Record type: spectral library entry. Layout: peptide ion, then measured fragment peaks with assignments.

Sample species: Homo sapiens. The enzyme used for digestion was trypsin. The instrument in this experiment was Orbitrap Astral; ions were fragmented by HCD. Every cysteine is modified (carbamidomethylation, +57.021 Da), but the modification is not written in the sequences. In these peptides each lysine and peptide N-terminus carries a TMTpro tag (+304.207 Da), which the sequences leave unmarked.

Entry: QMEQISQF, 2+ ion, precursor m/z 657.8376
120.080/69 imm F
147.076/21
166.086/89 y1
181.061/82
198.089/19 int. SQ-H2O
199.070/24
201.123/26 int. IS
214.158/31
216.097/255 int. SQ
225.123/32
231.113/71
240.096/32
244.064/26
247.146/18
259.099/26
261.088/47 int. ME
276.134/152 y2-H2O
277.118/212 y2-NH3
294.144/34 y2
305.213/19 intact tag
311.171/23 int. QIS-H2O
317.112/31
322.239/34
329.183/18 int. QIS
338.666/28
346.138/36
346.678/39
347.179/58
364.151/37 y3-NH3
405.278/51 a1
423.187/20
433.273/462 b1
459.289/34
467.752/27
500.744/20
511.269/20
536.320/54 a2
544.265/21
547.286/38 b2-NH3
548.369/19
564.313/363 b2
568.354/29
574.830/22
618.021/21
665.362/82 a3
675.050/41
683.413/23
692.357/45
693.356/657 b3
710.383/94
759.919/22
793.420/127 a4
804.386/29 b4-NH3
820.413/19
821.413/999 b4
889.480/22
902.142/38
906.498/24 a5
922.525/18
934.501/107 b5
955.461/23
999.246/37
1021.540/23
1159.531/19
Reliability: 99%

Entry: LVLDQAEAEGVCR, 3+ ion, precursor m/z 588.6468
110.071/409
112.050/79
120.080/176
136.075/164
155.081/122
173.092/97
173.151/83
175.119/246 y1
184.071/110
229.118/249 int. LD
277.160/88
309.209/120
315.641/75
315.727/83
318.122/245 y2-NH3
328.187/157 int. VLD
335.546/110
358.187/84
369.144/77
376.720/86
380.715/73
390.301/106 a1
399.549/74
402.225/96
416.176/80
417.293/123
418.298/358 b1
440.936/142
451.319/132
476.318/149
491.237/447 y4
500.300/77
508.261/153
517.366/999 b2
544.384/114
579.791/105
583.316/85
620.279/245 y5
630.448/658 b3
639.373/76
664.211/225
669.384/164
671.640/163
671.862/108
690.250/113
691.317/533 y6
701.483/99
720.894/142
745.483/175 b4
754.948/133
758.406/84
772.021/164
781.349/143
820.364/571 y7
831.471/151
842.754/72
845.549/90
861.486/80
873.537/133 b5
891.401/120 y8
902.469/167
1019.453/130 y9
1055.703/72
1060.597/93
Reliability: 99%

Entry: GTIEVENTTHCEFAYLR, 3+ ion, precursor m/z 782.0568
110.071/697 imm H
120.081/93 imm F
136.076/123 imm Y
138.056/105
158.093/113 y1-NH3
175.119/332 y1
204.086/120
216.096/99 int. NT
230.169/88
244.095/86
271.177/150 y2-NH3
290.082/126 int. CE
298.096/146 int. HC
299.135/87
318.119/89
353.210/186
437.148/98 int. CEF
451.265/104 y3
463.283/227 b2
475.697/85
508.193/90
522.305/97 y4
527.246/141
548.255/154 y8^2
572.794/88
576.367/514 b3
607.814/90
662.380/91
669.372/263 y5
691.384/131
704.404/104
705.408/999 b4
749.694/87
755.034/89
760.824/96
773.482/84
775.550/223
776.715/131
780.381/92
790.119/89
798.414/233 y6
804.473/293 b5
824.397/135
933.520/335 b6
941.448/85 y15^2
958.443/931 y7
988.898/90
1026.551/155
1071.441/84
1071.520/94
1094.529/116
1095.502/397 y8
1148.942/101
1156.097/87
1159.729/96
1196.546/241 y9
1205.628/126
1286.542/177
1297.625/185
1411.643/249 y11
1499.999/134
1540.693/256 y12
1676.074/96
1724.416/123
Reliability: 99%

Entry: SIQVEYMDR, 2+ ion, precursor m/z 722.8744
110.071/42
112.087/105 imm R-NH3
116.070/57
136.075/215 imm Y
157.107/33 y1-H2O
158.057/36
158.092/51 y1-NH3
175.118/823 y1
230.170/129
235.119/26
242.150/56 int. IQ
247.073/27 int. MD
267.117/26
273.118/89 y2-NH3
290.146/78 y2
305.215/50 intact tag
317.197/36
328.140/33
329.180/26
340.149/28
346.152/27
357.175/34 int. QVE
364.253/72 a1
392.246/165 b1
404.159/53 y3-NH3
410.138/31 int. YMD
431.250/40
475.320/28
477.334/28 a2
505.331/132 b2
538.286/28
567.222/57 y4-NH3
578.334/30
584.249/430 y4
593.288/28
633.390/288 b3
704.461/57 a4
706.379/29
713.294/64 y5
730.379/28
732.459/116 b4
861.504/245 b5
922.410/34 y7-H2O
923.388/28 y7-NH3
940.419/88 y7
996.562/37 a6
1024.561/32 b6
1053.500/82 y8
1113.502/74
1133.547/28
1140.533/63
1194.543/32
1215.575/104
1266.573/30
1269.596/194
1271.615/74
1272.602/81
1282.612/64
1283.609/510
1286.624/99
1287.618/999
1289.624/469
1311.612/49
1315.609/124
Reliability: 99%

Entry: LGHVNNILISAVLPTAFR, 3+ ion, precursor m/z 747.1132
110.070/340 imm H
113.072/130
136.076/128
154.117/155
199.179/233
201.102/103
211.082/130
258.144/107 int. SAV
262.179/118
266.173/118
296.166/223 y5^2
306.692/417 b3^2
326.173/126
341.146/308
359.140/105
385.241/134 int. LISA
390.303/437 a1
393.223/157 y3
411.191/131
413.249/169 b5^2
418.295/201 b1
451.318/396
456.270/285
461.270/338 b6-H2O^2
470.274/440 b6^2
495.786/430
503.799/374
512.816/963
521.286/167
526.808/691 b7^2
551.393/145
574.298/861 y5-NH3
574.839/293 b8-NH3^2
584.378/116 a3
603.890/284
608.337/563
611.371/276
612.374/543 b3
618.301/322
642.389/185 y12-NH3^2
649.822/184
665.437/234
687.389/166 y6-NH3
701.279/177
716.364/289
720.344/170
728.440/880
732.104/544
819.402/168
819.883/273
893.866/677
896.699/395
959.436/246
961.540/999 y9
1063.592/140
1074.634/281 y10
1135.551/129
1140.540/168
1160.574/122
1180.647/481
1187.718/570 y11
1333.825/304
1370.771/214
1529.911/140
Reliability: 99%